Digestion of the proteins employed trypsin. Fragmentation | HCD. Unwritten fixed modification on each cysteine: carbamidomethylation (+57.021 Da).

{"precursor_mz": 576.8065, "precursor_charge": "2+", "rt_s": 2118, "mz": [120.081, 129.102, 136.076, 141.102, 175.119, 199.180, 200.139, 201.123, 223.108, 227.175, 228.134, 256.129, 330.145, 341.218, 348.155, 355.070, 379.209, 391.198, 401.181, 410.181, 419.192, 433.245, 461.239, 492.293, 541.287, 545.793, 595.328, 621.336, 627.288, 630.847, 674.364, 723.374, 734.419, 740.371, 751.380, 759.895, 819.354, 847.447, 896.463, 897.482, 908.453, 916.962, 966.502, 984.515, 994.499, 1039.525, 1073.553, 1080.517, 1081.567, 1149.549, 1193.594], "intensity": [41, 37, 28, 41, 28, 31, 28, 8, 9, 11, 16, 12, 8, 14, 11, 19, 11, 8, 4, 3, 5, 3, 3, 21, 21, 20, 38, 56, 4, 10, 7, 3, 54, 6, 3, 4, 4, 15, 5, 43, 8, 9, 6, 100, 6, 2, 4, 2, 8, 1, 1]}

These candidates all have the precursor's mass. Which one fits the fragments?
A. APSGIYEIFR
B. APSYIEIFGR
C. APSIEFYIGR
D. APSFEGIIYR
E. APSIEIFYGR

Select B (APSYIEIFGR). Tally of matched b and y ions: 6 for A, 11 for B, 6 for C, 6 for D and 6 for E.

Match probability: 99%
Labelled peaks: 984.515 (y8), 621.336 (y5), 734.419 (y6), 897.482 (y7), 120.081 (imm. F), 141.102 (a2), 175.119 (y1), 136.076 (imm. Y), 541.287 (y9^2+), 492.293 (y4), 228.134 (a3), 256.129 (b3), 379.209 (y3), 348.155 (int(PSY)), 391.198 (a4), 1081.567 (y9), 330.145 (int(PSY-H2O)), 966.502 (y8-H2O), 419.192 (b4), 401.181 (b4-H2O), 461.239 (int(PSYI))